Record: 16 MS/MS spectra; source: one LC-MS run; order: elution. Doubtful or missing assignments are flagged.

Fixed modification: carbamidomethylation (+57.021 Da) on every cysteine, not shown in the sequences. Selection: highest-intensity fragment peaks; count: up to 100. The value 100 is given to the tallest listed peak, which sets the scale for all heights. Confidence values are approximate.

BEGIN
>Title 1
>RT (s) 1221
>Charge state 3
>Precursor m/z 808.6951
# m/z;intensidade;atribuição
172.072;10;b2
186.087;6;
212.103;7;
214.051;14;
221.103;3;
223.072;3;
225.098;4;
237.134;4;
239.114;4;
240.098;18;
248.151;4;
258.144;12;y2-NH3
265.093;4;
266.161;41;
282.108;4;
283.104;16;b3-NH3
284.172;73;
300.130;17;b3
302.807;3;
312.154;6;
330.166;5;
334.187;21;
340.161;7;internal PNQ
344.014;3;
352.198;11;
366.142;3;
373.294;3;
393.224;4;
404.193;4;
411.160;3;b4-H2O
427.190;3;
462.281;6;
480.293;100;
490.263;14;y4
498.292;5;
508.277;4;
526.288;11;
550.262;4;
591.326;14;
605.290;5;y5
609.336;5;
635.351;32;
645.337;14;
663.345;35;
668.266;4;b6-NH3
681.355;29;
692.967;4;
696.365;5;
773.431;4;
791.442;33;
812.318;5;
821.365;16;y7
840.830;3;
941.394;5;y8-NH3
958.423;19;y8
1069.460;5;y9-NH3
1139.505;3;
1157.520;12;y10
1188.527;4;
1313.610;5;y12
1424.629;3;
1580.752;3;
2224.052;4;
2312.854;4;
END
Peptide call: NGQEQQSPNQGVAQHSEDSQQK
How sure: 90%
Runners-up: -
PTMs: none | Formula: C95H150N34O41 | Calculated mass: 2423.0698 Da | Species: Saccharomyces cerevisiae | Order not fixed by the main ion series: N1-G2, E4-Q10, G11-V12, A13-Q14, S16-E17, S19-K22

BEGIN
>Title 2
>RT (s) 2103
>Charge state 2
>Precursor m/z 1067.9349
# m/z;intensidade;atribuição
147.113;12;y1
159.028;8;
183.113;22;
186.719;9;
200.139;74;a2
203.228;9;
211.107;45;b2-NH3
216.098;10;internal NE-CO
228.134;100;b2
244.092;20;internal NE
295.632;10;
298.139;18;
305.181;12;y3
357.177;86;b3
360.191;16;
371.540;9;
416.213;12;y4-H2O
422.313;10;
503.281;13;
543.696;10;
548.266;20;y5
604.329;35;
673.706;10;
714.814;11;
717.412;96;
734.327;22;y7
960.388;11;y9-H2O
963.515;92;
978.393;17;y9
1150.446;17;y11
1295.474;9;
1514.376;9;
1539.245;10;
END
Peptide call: NLEVNENGDGDEDGENESAK
How sure: 90%
Runners-up: -
PTMs: none | Formula: C82H127N25O42 | Calculated mass: 2133.8570 Da | Species: Saccharomyces cerevisiae | Order not fixed by the main ion series: N1-L2, V4-D9, G10-D11, E12-D13, G14-E15, N16-E17, S18-A19

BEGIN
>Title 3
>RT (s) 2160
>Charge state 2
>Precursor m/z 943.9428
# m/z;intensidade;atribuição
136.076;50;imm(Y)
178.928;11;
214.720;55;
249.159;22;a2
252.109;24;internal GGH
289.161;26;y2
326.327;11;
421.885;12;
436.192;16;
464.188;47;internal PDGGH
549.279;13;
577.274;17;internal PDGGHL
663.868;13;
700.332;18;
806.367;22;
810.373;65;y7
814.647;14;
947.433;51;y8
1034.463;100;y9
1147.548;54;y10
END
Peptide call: YLPDGGHLSHGYATENR
How sure: 90%
Runners-up: -
PTMs: none | Formula: C82H119N25O27 | Calculated mass: 1885.8707 Da | Species: Saccharomyces cerevisiae | Order not fixed by the main ion series: Y1-H7, G11-E15, N16-R17

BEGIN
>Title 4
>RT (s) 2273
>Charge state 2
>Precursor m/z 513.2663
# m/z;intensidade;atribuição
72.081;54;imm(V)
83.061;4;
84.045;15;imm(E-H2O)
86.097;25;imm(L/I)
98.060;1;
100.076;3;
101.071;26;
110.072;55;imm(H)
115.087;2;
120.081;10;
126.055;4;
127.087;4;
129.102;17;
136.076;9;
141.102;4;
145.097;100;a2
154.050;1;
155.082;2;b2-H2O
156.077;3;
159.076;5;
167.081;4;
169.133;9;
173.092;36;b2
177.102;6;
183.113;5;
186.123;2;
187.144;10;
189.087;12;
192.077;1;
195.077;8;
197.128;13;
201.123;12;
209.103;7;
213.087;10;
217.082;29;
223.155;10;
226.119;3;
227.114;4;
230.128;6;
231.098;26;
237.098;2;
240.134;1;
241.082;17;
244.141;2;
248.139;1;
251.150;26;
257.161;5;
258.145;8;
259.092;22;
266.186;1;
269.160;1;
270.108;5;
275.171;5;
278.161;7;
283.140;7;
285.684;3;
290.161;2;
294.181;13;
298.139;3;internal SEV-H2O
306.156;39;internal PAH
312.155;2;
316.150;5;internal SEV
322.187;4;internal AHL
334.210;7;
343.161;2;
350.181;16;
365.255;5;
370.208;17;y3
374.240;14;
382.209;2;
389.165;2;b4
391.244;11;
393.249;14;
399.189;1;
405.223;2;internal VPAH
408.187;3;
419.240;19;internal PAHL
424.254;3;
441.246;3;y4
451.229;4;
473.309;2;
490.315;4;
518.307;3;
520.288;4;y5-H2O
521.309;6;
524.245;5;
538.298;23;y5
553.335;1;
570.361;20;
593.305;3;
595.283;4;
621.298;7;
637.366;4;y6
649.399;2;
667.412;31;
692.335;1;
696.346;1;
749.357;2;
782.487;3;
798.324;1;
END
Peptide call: TASEVPAHLT
How sure: 50%
Runners-up: -

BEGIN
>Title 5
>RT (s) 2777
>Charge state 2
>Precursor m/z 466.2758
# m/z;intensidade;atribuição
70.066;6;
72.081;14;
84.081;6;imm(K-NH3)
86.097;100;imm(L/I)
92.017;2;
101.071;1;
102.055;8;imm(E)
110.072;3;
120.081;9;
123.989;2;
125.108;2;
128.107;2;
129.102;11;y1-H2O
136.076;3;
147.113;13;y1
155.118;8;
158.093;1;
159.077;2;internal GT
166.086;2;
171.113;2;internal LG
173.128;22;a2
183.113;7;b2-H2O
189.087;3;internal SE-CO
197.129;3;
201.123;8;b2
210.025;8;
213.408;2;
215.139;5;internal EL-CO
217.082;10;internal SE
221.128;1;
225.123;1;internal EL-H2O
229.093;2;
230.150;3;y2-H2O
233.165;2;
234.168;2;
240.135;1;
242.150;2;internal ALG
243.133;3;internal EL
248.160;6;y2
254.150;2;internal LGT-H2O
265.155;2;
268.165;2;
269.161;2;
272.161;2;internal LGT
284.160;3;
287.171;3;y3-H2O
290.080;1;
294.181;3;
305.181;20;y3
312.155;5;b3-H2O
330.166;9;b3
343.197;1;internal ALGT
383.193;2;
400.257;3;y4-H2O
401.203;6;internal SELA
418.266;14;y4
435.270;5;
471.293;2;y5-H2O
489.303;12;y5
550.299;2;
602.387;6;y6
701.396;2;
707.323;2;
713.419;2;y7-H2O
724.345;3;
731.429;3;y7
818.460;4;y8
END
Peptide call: LSELALGTK
How sure: 99%
Runners-up: -
PTMs: none | Formula: C41H74N10O14 | Calculated mass: 930.5386 Da | Species: Saccharomyces cerevisiae | Order not fixed by the main ion series: none

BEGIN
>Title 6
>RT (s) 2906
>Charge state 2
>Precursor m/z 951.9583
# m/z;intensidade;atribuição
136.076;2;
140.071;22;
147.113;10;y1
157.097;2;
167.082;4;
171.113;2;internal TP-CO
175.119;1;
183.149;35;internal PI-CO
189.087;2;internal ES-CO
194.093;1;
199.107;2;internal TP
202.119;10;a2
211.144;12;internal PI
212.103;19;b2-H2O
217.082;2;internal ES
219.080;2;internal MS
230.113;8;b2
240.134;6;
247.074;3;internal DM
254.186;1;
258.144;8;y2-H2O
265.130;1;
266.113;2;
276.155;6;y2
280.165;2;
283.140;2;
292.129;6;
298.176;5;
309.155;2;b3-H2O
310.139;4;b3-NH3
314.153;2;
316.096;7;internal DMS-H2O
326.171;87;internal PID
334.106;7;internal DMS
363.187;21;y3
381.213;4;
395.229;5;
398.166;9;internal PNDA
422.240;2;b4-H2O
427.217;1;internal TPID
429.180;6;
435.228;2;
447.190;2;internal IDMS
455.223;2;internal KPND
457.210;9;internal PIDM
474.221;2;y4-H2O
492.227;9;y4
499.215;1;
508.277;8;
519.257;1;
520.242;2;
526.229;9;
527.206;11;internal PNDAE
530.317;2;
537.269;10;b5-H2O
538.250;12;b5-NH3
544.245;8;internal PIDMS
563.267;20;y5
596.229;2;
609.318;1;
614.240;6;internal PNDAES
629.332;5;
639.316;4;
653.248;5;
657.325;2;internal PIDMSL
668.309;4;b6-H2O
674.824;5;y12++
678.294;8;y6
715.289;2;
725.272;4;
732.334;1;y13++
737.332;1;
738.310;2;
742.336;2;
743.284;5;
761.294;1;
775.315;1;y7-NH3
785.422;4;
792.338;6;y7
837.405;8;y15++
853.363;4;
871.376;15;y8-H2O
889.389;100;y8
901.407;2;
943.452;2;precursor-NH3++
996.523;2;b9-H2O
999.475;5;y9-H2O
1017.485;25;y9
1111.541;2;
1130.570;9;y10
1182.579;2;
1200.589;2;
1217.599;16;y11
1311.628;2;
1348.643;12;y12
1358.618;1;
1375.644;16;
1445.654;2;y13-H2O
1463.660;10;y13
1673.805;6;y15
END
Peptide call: QTPIDMSLKPNDAESEK
How sure: 99%
Runners-up: -
PTMs: none | Formula: C79H131N21O31S | Calculated mass: 1901.9041 Da | Species: Saccharomyces cerevisiae | Order not fixed by the main ion series: Q1-T2, P3-I4

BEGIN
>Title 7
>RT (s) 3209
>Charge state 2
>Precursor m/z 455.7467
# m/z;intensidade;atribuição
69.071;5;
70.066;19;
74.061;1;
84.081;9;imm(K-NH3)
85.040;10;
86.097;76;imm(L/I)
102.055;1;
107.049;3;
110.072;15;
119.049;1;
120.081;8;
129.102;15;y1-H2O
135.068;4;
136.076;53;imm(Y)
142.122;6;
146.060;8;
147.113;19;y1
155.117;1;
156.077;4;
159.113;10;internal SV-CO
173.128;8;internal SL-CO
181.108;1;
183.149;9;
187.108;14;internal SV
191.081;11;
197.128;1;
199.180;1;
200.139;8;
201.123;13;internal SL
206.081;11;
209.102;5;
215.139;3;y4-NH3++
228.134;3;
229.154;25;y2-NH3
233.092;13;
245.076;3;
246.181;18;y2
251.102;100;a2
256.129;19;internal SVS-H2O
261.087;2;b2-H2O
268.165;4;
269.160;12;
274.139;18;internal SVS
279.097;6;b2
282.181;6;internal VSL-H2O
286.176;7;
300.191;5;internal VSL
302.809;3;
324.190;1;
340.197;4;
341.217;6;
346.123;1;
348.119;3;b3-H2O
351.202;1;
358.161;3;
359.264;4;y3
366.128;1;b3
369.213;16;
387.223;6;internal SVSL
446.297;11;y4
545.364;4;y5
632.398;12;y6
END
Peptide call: DYSVSLVK
How sure: 99%
Runners-up: -
PTMs: none | Formula: C41H67N9O14 | Calculated mass: 909.4807 Da | Species: Saccharomyces cerevisiae | Order not fixed by the main ion series: D1-Y2

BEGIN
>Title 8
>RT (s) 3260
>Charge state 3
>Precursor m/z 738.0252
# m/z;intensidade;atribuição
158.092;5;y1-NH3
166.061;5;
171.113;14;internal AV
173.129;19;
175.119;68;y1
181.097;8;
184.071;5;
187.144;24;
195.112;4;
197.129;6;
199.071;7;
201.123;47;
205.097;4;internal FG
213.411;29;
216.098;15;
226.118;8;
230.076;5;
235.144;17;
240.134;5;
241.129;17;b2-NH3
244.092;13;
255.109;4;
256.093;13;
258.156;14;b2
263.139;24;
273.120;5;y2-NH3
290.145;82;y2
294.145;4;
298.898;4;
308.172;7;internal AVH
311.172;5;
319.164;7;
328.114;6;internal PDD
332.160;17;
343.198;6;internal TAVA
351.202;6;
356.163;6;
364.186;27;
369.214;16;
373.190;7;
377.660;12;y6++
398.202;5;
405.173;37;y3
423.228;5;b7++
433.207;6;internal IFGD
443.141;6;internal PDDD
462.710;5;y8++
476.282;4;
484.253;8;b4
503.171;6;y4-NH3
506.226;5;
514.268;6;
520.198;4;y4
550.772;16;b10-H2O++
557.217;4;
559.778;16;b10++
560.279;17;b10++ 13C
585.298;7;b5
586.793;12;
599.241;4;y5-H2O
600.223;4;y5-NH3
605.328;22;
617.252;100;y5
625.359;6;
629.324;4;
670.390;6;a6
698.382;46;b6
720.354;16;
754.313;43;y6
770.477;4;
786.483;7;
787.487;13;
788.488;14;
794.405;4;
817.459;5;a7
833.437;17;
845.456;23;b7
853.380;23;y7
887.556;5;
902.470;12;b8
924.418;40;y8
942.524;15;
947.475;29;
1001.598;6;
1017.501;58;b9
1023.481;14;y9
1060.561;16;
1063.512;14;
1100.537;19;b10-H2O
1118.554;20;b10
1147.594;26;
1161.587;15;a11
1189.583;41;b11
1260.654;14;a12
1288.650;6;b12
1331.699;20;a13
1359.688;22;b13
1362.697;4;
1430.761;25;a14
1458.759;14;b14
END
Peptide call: TRPETIFGDTAVAVHPDDDR
How sure: 99%
Runners-up: -
PTMs: none | Formula: C94H146N28O34 | Calculated mass: 2211.0556 Da | Species: Saccharomyces cerevisiae | Order not fixed by the main ion series: T1-R2, P3-E4

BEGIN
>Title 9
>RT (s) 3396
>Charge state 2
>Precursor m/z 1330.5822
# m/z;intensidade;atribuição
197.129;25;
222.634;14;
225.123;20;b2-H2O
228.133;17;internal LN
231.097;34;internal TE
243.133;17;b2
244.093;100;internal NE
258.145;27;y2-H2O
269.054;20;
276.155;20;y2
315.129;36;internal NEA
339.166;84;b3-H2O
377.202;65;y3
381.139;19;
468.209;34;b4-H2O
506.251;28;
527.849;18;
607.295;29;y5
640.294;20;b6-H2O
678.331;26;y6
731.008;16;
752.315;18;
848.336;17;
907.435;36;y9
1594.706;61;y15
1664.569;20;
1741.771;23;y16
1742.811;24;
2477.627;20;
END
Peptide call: ELNEATEMFGKEDEEGTAATETEK via the M+1 peak
How sure: 90%
Runners-up: -
PTMs: none | Formula: C109H171N27O48S | Calculated mass: 2658.1491 Da | Species: Saccharomyces cerevisiae | Order not fixed by the main ion series: E1-L2, N3-M8, G10-E15, G16-A18, T20-E21, E23-K24

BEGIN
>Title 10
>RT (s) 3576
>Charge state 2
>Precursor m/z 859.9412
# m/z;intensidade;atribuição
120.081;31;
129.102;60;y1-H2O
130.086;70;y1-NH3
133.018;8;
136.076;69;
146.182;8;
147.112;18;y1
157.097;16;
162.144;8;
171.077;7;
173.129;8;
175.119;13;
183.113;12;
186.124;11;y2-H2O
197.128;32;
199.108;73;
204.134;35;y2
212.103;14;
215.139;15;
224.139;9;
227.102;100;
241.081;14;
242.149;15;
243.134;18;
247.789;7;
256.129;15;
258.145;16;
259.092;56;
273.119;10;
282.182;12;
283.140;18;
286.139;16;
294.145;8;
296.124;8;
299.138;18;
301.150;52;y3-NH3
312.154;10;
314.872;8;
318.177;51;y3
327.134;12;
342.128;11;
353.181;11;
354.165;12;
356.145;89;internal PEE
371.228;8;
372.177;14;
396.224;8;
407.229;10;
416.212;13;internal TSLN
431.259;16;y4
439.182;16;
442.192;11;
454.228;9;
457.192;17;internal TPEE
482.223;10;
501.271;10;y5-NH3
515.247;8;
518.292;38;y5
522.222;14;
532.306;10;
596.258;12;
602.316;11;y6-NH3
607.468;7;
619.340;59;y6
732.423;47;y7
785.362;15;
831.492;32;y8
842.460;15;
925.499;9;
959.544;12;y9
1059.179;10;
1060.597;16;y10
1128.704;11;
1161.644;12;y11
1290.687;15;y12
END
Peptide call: TTPEETTQVITSLNGK
How sure: 99%
Runners-up: -
PTMs: none | Formula: C72H123N19O29 | Calculated mass: 1717.8734 Da | Species: Saccharomyces cerevisiae | Order not fixed by the main ion series: T1-E4

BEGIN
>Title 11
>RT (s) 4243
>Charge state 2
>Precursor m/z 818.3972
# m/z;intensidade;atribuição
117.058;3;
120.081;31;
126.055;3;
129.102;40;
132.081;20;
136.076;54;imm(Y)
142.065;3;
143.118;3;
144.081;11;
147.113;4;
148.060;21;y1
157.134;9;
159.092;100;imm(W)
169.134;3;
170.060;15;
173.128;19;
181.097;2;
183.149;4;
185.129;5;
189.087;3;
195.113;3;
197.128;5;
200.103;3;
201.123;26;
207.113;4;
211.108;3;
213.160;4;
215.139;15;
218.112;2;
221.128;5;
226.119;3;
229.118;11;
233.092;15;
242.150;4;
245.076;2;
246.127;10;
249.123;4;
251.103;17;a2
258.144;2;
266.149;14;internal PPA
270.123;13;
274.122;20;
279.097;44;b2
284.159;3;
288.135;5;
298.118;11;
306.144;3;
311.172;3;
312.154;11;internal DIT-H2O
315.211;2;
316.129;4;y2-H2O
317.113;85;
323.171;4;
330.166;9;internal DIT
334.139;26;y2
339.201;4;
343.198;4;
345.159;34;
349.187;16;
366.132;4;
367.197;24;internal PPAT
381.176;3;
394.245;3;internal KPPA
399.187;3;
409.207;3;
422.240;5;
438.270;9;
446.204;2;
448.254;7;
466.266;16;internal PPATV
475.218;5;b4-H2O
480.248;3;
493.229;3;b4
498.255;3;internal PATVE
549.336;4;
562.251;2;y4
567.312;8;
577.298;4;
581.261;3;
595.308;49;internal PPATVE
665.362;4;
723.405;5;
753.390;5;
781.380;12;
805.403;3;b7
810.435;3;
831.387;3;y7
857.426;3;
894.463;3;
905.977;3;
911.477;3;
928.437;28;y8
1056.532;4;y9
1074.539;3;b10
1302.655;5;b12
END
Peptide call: YDITSKPPATVEWE
How sure: 99%
Runners-up: -
PTMs: none | Formula: C75H110N16O25 | Calculated mass: 1634.7828 Da | Species: Saccharomyces cerevisiae | Order not fixed by the main ion series: Y1-D2, I3-T4, P8-T10, V11-E12

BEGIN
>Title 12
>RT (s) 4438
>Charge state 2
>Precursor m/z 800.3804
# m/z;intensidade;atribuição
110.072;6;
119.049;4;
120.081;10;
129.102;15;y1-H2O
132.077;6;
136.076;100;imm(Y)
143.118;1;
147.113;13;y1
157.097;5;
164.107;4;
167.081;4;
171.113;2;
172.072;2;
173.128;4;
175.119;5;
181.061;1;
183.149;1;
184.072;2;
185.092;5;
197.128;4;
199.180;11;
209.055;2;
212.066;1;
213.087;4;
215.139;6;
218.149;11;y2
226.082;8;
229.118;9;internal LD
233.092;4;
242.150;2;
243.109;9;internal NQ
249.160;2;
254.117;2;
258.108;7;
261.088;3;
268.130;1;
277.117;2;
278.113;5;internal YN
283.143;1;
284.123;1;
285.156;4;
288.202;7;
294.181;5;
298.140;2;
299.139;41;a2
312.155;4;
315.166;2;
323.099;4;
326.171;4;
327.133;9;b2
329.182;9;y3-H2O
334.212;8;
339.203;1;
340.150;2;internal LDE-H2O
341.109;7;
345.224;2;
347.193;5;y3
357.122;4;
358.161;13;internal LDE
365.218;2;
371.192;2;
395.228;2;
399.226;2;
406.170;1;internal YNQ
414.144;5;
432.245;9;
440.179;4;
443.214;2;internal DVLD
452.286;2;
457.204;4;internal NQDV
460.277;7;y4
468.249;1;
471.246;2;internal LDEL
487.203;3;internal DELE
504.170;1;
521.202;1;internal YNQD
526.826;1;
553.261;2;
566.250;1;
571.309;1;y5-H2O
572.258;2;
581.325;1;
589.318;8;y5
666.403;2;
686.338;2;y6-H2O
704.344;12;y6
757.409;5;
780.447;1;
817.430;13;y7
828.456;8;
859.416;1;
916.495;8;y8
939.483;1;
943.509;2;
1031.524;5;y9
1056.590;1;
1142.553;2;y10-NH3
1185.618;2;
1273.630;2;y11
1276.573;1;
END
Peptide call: YYNQDVLDELEAK
How sure: 99%
Runners-up: -
PTMs: none | Formula: C71H106N16O26 | Calculated mass: 1598.7464 Da | Species: Saccharomyces cerevisiae | Order not fixed by the main ion series: N3-Q4

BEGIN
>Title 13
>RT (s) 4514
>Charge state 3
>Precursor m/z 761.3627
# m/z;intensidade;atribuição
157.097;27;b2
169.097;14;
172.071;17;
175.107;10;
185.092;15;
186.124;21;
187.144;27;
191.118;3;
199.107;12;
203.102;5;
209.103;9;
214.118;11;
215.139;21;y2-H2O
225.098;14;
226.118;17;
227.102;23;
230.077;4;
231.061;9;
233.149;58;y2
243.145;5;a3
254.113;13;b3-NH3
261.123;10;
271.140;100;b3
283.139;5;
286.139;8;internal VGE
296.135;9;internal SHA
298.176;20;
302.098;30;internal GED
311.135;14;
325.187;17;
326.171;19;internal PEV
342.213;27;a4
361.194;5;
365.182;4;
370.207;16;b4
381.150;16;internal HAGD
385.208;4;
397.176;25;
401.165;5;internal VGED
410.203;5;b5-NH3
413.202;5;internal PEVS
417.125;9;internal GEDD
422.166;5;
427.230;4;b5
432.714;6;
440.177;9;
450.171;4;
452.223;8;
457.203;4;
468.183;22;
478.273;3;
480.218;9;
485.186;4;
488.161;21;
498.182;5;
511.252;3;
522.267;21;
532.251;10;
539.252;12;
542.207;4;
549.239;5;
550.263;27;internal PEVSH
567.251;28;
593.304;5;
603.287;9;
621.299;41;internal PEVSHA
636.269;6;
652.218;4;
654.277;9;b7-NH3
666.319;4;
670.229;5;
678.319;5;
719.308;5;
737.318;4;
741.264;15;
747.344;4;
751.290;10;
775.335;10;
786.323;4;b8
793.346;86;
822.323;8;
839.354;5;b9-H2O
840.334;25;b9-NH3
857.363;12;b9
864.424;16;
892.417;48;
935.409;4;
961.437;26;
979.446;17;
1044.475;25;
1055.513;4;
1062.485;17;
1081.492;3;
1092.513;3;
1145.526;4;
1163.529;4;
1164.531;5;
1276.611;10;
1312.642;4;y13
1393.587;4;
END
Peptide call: VGNVGEDDAIPEVSHAGDVSTTL
How sure: 90%
Runners-up: -
PTMs: none | Formula: C95H152N26O39 | Calculated mass: 2281.0710 Da | Species: Saccharomyces cerevisiae | Order not fixed by the main ion series: V1-G2, E6-D8, P11-T21, T22-L23

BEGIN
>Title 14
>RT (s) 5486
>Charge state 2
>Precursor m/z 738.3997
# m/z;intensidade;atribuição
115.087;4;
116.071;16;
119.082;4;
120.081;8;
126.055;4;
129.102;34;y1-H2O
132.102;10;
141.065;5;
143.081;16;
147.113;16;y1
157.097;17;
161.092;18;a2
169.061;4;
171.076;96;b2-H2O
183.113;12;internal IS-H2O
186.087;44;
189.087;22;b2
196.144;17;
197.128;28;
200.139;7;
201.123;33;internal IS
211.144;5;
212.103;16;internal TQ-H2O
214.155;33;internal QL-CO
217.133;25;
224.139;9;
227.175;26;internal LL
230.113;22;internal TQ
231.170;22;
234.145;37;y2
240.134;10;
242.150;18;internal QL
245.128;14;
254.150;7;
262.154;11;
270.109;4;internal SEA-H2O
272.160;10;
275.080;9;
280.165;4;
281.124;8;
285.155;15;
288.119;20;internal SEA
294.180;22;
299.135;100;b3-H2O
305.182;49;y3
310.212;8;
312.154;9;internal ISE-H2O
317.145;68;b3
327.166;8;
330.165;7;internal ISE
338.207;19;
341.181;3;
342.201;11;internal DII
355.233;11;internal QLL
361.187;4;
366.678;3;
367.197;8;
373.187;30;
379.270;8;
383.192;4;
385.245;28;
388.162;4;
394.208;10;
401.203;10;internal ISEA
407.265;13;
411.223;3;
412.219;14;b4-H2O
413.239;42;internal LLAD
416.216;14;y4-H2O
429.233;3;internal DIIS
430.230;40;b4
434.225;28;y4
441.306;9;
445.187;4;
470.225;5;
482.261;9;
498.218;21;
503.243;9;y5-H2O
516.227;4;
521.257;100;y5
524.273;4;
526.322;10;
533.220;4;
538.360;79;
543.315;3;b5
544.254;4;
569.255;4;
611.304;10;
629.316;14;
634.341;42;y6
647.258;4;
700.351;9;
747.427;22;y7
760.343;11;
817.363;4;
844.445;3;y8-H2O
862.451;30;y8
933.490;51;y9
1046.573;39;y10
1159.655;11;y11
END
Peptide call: STQLLADIISEASK
How sure: 99%
Runners-up: -
PTMs: none | Formula: C63H110N16O24 | Calculated mass: 1474.7879 Da | Species: Saccharomyces cerevisiae | Order not fixed by the main ion series: S1-T2

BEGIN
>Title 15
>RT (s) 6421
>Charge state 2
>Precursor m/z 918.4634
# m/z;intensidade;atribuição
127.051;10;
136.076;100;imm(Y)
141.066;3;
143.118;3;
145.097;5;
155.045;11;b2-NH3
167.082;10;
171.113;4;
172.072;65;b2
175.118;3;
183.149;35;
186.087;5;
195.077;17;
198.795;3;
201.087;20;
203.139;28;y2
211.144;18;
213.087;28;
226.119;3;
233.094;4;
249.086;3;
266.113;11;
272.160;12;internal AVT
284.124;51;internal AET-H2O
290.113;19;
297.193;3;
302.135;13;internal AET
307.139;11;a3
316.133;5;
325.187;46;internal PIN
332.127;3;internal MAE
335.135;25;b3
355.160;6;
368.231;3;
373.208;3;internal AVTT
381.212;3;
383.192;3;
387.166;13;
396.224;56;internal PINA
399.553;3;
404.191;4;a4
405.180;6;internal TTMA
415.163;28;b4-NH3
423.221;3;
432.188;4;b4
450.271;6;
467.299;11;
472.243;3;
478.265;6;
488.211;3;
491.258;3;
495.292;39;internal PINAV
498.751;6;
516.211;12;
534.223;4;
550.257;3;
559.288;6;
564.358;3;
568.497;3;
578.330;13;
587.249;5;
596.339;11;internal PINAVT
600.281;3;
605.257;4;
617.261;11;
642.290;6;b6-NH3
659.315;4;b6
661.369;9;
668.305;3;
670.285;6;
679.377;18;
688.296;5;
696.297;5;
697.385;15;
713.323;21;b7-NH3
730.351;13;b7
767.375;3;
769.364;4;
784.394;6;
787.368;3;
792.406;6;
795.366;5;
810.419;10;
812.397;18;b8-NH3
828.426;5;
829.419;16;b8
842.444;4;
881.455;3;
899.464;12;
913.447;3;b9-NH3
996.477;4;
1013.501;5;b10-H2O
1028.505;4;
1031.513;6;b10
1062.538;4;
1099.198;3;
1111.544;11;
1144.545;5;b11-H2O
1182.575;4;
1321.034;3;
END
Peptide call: GNYPINAVTTMAETAVIA
How sure: 85%
Runners-up: -
PTMs: none | Formula: C80H130N20O27S | Calculated mass: 1834.9135 Da | Species: Saccharomyces cerevisiae | Order not fixed by the main ion series: G1-N2, I5-N6, M11-V16, I17-A18

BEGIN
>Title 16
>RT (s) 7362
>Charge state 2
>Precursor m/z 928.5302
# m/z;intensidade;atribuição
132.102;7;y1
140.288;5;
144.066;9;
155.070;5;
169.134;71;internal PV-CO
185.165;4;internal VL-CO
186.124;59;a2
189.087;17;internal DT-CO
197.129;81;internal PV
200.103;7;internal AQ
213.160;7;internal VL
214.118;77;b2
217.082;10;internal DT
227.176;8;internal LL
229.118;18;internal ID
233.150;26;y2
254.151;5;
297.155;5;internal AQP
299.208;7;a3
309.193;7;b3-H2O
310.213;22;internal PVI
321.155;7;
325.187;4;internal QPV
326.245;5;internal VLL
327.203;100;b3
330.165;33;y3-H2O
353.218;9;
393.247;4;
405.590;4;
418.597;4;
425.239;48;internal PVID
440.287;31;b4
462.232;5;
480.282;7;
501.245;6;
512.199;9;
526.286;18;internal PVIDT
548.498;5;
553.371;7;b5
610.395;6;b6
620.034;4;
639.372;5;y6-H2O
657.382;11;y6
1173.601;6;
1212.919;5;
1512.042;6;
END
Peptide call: NVLLLGSGFVAQPVIDTL
How sure: 90%
Runners-up: -
PTMs: none | Formula: C86H142N20O25 | Calculated mass: 1855.0455 Da | Species: Saccharomyces cerevisiae | Order not fixed by the main ion series: N1-V2, S7-Q12, P13-D16

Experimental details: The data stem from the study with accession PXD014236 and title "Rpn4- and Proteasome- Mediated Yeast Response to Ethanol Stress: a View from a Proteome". Sample from Saccharomyces cerevisiae. Cells lysed by sonication in ProteaseMAX, reduced, alkylated, trypsin digested, desalted on Oasis HLB. Nano LC C18 (120 min gradient) on Q Exactive HF, DDA top 15. Experimental condition: medium: YPD. Peptides were produced with trypsin as the protease. What were the spectra measured on? Q Exactive HF.